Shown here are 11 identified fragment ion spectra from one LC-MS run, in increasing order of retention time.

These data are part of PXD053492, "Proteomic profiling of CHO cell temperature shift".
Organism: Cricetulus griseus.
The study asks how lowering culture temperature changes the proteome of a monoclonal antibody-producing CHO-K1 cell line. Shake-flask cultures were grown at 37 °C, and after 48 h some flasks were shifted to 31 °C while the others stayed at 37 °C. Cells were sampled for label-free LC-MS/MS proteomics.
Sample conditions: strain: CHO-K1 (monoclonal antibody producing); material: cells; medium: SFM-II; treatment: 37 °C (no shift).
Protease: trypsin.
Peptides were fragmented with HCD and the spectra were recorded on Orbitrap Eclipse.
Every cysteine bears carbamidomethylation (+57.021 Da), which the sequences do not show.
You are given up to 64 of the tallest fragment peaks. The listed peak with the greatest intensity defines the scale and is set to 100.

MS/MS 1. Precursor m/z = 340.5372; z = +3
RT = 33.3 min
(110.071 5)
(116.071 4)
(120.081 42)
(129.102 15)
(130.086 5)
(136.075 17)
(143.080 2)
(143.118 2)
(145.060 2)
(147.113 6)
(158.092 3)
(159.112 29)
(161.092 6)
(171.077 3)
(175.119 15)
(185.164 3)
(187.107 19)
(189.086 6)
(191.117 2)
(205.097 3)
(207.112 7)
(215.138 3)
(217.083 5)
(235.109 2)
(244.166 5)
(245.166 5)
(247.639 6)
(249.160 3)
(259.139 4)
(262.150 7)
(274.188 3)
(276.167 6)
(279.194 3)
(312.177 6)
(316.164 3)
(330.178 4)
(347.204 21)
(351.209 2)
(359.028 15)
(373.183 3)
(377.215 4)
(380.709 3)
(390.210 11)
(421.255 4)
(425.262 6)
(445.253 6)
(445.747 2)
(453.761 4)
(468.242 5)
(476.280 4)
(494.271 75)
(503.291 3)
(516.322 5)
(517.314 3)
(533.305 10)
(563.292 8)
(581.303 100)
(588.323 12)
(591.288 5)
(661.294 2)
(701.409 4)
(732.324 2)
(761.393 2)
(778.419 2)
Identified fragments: imm. F at 120.081, y1-NH3 at 158.092, y1 at 175.119, y2 at 262.150, y3-NH3 at 373.183, y6-H2O++ at 380.709, y3 at 390.210, y7++ at 453.761, y4 at 503.291, b4 at 517.314, y6-NH3 at 761.393, y6 at 778.419
Top hit: IKQFLQSR (confidence 99%)
Modifications: none
Residues whose order the peaks leave open: Q3-F4

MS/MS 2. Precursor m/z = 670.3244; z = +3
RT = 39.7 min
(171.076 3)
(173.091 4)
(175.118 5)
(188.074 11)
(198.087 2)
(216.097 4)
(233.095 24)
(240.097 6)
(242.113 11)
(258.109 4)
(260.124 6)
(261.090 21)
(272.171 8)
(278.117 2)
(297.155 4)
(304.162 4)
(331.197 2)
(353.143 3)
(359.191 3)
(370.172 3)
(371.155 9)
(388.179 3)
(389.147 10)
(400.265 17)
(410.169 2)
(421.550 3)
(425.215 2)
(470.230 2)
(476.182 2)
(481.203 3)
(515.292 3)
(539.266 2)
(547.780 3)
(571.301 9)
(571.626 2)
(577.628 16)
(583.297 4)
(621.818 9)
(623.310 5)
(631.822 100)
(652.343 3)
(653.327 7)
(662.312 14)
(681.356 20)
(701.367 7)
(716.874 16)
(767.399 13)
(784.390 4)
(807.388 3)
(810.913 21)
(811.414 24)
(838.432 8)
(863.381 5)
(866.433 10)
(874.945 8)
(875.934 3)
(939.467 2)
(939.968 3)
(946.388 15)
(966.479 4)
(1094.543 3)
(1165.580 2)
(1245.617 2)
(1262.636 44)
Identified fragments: int TA at 173.091, y1 at 175.118, int QS-H2O at 198.087, int QS at 216.097, a2 at 233.095, int EQ-H2O at 240.097, int STA-H2O at 242.113, int EQ at 258.109, int STA at 260.124, b2 at 261.090, y2 at 272.171, int PAQ at 297.155, int STAV at 359.191, int QSTA at 388.179, b3 at 389.147, y3 at 400.265, int PAQQ at 425.215, b4 at 476.182, y4 at 515.292, y8-NH3++ at 539.266, y8++ at 547.780, y9++ at 583.297, y10-NH3++ at 623.310, y10++ at 631.822, y11++ at 681.356, y5 at 701.367, y12++ at 716.874, y13++ at 767.399, y14++ at 810.913, y14++ iso1 at 811.414, y6 at 838.432, y15-NH3++ at 866.433, y15++ at 874.945, y16++ at 939.467, y16++ iso1 at 939.968, y7 at 966.479, y8 at 1094.543, y9 at 1165.580, y10-NH3 at 1245.617, y10 at 1262.636
Top hit: MEQSTAVPAQQHWDKPR (confidence 99%)
Modifications: none
Residues whose order the peaks leave open: none

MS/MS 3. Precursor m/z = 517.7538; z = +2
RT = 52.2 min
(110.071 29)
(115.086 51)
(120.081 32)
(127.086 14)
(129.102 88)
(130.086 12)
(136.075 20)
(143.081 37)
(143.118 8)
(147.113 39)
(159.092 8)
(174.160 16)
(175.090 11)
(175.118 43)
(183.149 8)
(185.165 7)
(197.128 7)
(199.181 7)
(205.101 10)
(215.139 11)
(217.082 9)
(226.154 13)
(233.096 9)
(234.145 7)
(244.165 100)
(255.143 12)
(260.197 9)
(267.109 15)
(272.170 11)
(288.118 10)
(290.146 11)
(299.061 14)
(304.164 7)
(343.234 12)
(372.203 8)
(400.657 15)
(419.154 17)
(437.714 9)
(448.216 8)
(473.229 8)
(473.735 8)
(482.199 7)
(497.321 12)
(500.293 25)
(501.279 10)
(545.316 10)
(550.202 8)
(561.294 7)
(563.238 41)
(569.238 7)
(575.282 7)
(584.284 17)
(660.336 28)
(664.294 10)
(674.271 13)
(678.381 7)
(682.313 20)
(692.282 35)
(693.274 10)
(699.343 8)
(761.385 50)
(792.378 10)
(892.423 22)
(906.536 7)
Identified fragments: a2 at 115.086, y1-H2O at 129.102, y1-NH3 at 130.086, b2 at 143.081, y1 at 147.113, y2-H2O at 226.154, y2 at 244.165, int TDA at 288.118, y3 at 343.234, y8-H2O++ at 437.714, y9-H2O++ at 473.229, y9-H2O++ iso1 at 473.735, y5 at 545.316, y6 at 660.336, b7-H2O at 674.271, b7 at 692.282, y7 at 761.385, y8 at 892.423
Top hit: AAMTDAMVPK (confidence 99%)
Modifications: none
Residues whose order the peaks leave open: A6-M7

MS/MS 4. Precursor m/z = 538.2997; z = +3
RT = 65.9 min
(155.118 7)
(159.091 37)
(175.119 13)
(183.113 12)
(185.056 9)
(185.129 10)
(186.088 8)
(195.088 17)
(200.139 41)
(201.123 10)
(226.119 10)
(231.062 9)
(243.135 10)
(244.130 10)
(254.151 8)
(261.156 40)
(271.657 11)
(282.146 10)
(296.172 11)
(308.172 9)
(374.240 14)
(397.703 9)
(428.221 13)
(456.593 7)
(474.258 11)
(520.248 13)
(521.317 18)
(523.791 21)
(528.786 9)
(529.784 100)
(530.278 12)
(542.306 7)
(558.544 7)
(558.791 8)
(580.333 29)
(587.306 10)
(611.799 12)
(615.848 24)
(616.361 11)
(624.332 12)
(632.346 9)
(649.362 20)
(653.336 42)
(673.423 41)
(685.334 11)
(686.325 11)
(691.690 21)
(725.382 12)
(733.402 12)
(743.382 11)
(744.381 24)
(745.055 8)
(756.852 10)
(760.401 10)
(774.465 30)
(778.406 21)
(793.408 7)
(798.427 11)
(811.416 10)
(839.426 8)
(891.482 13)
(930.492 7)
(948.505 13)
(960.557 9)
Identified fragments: imm. W at 159.091, b4 at 428.221, b6 at 653.336, y7 at 673.423, b14-NH3++ at 725.382, y8 at 774.465, a7 at 811.416, b7 at 839.426, y9 at 960.557
Top hit: VRDGPQWTGGVTVLK (confidence 90%)
Modifications: none
Residues whose order the peaks leave open: V1-G4, P5-Q6, G9-K15

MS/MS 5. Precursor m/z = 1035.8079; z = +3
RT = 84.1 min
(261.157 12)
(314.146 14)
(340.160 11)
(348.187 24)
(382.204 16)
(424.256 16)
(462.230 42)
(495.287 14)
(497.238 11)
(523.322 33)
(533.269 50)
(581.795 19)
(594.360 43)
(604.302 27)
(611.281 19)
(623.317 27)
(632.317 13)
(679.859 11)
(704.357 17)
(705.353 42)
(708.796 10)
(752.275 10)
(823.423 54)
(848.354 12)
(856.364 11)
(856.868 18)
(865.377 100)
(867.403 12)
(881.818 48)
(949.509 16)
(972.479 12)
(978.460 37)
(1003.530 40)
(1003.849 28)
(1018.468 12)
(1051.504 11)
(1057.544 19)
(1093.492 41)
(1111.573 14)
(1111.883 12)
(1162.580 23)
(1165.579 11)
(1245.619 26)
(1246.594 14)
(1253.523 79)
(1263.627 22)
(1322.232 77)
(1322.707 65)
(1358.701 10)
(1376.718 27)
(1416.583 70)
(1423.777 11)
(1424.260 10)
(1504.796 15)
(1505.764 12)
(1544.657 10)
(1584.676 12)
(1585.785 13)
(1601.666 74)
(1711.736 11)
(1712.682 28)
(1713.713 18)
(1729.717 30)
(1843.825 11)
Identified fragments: y2 at 261.157, int QGQ at 314.146, int PNQ at 340.160, y3 at 348.187, b5 at 424.256, y4 at 462.230, int PVAGGD at 497.238, b6 at 523.322, y5 at 533.269, b7 at 594.360, y6 at 604.302, y7 at 705.353, y12++ at 708.796, b10 at 823.423, y8-NH3 at 848.354, y15-H2O++ at 856.364, y15-H2O++ iso1 at 856.868, y8 at 865.377, y9 at 978.460, y10 at 1093.492, b13 at 1162.580, b14-H2O at 1245.619, b14-NH3 at 1246.594, y11 at 1253.523, b14 at 1263.627, b15-H2O at 1358.701, b15 at 1376.718, y12 at 1416.583, b16 at 1504.796, y13 at 1544.657, y14 at 1601.666, y15-H2O at 1711.736, y15-NH3 at 1712.682, y15 at 1729.717
Top hit: LVGGPVAGGDPNQTIQGQYCDICTAANSNK (confidence 90%)
Modifications: only the fixed ones
From protein: Laminin subunit alpha-5 (Lama5, G3HGW6)
Residues whose order the peaks leave open: L1-P5, G8-D10, P11-Q13, N29-K30

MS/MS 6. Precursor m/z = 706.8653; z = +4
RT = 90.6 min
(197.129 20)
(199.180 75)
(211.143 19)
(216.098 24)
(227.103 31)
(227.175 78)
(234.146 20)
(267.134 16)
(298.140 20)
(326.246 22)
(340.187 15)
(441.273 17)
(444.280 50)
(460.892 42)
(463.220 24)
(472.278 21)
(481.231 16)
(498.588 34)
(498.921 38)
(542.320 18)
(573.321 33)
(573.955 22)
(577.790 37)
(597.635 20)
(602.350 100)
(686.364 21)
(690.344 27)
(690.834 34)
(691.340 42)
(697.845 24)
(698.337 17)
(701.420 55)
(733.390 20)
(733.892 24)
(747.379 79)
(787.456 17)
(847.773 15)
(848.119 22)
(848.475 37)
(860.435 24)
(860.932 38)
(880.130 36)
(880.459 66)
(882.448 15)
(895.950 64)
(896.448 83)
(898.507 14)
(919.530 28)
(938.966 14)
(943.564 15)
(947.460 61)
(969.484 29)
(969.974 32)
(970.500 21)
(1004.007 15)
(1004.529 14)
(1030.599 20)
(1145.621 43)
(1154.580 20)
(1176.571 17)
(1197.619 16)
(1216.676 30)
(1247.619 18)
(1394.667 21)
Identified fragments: y2 at 234.146, int PEA at 298.140, int PEL at 340.187, y4 at 444.280, y11++ at 573.321, y6 at 602.350, y7 at 701.420, y14-H2O++ at 733.892, y24+++ at 847.773, y8 at 848.475, y25+++ at 880.130, y25+++ iso1 at 880.459, y9 at 919.530, b10 at 969.484, y11 at 1145.621
Top hit: ADPPSPAVHPFSHPELPEAFVGTPISK (confidence 90%)
Modifications: none
From protein: AT hook containing transcription factor 1 (Ahctf1, A0A8C2MCJ9)
Residues whose order the peaks leave open: A1-D2, P4-P10, F11-L16, P17-E18, G22-T23, P24-I25, S26-K27

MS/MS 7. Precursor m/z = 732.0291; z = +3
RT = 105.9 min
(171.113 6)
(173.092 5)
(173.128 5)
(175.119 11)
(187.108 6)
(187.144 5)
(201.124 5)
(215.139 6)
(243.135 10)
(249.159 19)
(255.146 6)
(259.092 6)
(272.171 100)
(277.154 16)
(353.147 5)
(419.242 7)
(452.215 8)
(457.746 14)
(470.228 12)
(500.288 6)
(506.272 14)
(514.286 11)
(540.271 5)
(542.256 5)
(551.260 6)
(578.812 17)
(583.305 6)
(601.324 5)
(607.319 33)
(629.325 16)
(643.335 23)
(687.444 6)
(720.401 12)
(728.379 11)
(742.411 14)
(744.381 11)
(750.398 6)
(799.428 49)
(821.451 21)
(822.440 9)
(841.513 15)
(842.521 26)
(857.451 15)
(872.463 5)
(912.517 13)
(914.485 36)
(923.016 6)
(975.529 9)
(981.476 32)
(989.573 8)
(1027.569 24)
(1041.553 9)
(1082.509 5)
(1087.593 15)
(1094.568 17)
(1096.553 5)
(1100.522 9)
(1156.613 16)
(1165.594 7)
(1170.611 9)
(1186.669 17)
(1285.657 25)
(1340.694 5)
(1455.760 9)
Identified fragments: a2 at 173.092, y1 at 175.119, y2-NH3 at 255.146, y2 at 272.171, y3 at 419.242, b5-H2O at 470.228, y4 at 506.272, y10++ at 583.305, b6 at 601.324, y5 at 607.319, y6 at 720.401, y7 at 821.451, y8 at 981.476, b11-H2O at 1082.509, y9 at 1094.568, b11 at 1100.522, y10 at 1165.594
Top hit: EATSVLGENQALCTITSFPR (confidence 99%)
Modifications: only the fixed ones
Residues whose order the peaks leave open: E1-L6, G7-Q10

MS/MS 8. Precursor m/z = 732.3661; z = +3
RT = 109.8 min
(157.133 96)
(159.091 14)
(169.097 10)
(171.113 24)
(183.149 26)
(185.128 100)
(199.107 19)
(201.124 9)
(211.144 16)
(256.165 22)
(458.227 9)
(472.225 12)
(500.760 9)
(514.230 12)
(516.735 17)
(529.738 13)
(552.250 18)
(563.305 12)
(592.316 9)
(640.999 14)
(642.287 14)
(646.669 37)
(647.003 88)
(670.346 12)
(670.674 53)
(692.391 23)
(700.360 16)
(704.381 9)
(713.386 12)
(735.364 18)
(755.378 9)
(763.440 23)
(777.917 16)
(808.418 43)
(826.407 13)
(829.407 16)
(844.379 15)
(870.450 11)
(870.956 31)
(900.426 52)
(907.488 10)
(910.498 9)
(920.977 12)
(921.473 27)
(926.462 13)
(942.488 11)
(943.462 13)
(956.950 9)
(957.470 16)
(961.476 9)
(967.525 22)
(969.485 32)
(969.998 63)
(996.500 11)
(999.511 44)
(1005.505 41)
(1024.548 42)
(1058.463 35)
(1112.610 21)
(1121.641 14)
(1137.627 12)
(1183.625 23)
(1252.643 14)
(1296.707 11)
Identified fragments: b9++ at 472.225, b10++ at 529.738, y6 at 692.391, y7 at 763.440, b8 at 844.379, y8 at 910.498, y9 at 967.525, y10 at 1024.548, b10 at 1058.463, y11 at 1137.627, y12 at 1252.643
Top hit: ATSRPGCNVDLGGFAGLFDLK (confidence 90%)
Modifications: only the fixed ones
Residues whose order the peaks leave open: A1-N8, G16-K21
Likely co-fragmented peptide: ALAPTWEQLALGLEHSETVK (3+), giving b2 at 185.128, b3 at 256.165, y5 at 563.305, y6 at 700.360, y7 at 829.407, y8 at 942.488, y9 at 999.511, y11 at 1183.625

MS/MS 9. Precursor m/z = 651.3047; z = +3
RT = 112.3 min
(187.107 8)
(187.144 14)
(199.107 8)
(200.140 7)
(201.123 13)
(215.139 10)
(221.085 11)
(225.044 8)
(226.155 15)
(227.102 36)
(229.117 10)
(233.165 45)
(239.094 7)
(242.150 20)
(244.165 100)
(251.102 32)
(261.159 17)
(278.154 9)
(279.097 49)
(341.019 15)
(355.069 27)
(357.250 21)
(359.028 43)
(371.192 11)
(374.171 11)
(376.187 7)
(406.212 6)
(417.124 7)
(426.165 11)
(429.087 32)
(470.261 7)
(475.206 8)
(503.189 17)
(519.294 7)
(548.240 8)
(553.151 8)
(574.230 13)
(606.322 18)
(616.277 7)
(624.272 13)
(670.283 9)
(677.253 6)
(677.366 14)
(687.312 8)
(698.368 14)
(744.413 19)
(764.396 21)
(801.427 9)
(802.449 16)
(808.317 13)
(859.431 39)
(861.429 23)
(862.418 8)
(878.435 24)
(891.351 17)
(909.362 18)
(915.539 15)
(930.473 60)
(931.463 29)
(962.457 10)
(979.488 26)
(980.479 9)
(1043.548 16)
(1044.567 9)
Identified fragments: y2-H2O at 226.155, a2 at 233.165, y2 at 244.165, b2 at 261.159, y3 at 357.250, b3 at 376.187, int DGDE at 417.124, int DCNL at 503.189, b5 at 548.240, y6 at 744.413, b7 at 808.317, y7 at 859.431, b8-H2O at 891.351, b8 at 909.362, y8 at 930.473, y9 at 1043.548
Top hit: FLDGDEMTLADCNLLPK (confidence 99%)
Modifications: only the fixed ones
Residues whose order the peaks leave open: F1-L2, G4-D5, E6-M7, C12-L14, P16-K17
Likely co-fragmented peptide: LQEVLDYLTNSASLQMK (3+), giving b2 at 242.150, y2 at 278.154, b3 at 371.192, y3 at 406.212, b4 at 470.261, y4 at 519.294, y6 at 677.366, b6 at 698.368, y7 at 764.396, b7 at 861.429, y8 at 878.435, y9 at 979.488

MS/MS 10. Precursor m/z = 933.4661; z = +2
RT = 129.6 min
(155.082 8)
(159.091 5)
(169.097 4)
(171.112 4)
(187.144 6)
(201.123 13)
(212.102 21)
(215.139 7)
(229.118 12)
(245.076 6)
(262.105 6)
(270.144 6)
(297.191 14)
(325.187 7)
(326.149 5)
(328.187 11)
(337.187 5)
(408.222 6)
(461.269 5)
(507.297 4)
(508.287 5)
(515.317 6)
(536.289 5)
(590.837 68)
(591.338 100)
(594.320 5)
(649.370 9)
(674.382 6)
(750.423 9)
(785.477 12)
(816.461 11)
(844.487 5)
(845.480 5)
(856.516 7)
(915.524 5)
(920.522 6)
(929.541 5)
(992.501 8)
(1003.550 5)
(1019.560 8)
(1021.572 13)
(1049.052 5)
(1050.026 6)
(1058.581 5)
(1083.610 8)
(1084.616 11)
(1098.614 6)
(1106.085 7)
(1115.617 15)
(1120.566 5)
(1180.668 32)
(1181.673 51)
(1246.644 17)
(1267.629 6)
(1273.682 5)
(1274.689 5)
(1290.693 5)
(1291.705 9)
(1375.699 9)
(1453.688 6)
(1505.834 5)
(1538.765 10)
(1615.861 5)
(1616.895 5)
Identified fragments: a2 at 201.123, b2 at 229.118, b3 at 328.187, y5 at 515.317, y8 at 816.461, y9 at 929.541, y10 at 1058.581, y11 at 1115.617, y12 at 1246.644, y13 at 1375.699, y14 at 1538.765
Top hit: DIVYEMGELGMLGPTIK (confidence 99%)
Modifications: none
Residues whose order the peaks leave open: D1-I2, G10-L12, G13-K17
Likely co-fragmented peptide: AVTPPMPLLTPATPGGLPPAAAVAAAAATAK (3+), giving b2 at 171.112, y5 at 461.269, y8 at 674.382, y10 at 844.487, y11 at 915.524, b9 at 920.522, b10 at 1021.572, y13 at 1083.610, y14 at 1180.668

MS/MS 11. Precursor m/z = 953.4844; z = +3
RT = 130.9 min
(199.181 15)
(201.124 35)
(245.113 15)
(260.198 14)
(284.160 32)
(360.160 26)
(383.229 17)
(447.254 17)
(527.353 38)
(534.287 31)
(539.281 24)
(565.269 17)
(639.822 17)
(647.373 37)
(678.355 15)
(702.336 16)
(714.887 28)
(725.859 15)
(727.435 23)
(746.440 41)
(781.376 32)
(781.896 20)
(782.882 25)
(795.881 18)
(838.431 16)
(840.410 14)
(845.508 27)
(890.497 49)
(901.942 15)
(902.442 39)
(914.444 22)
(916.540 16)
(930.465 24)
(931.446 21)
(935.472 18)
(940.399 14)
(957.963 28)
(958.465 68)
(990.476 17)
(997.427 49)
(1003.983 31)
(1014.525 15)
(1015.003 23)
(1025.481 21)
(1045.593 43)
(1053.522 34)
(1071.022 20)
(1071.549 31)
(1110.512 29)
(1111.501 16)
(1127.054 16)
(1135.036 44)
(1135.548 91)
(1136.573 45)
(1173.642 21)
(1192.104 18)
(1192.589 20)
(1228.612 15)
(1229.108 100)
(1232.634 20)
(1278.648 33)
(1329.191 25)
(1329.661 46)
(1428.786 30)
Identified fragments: b3 at 360.160, y5 at 447.254, y6 at 534.287, y7 at 647.373, y8 at 746.440, y9 at 845.508, y10 at 916.540, y11 at 1045.593, y21++ at 1136.573, y12 at 1173.642
Top hit: MLDINNQQLDLSNWQEAVVLSSGVGK (confidence 90%)
Modifications: none
Residues whose order the peaks leave open: M1-D3, I4-N5, N6-W14, S22-K26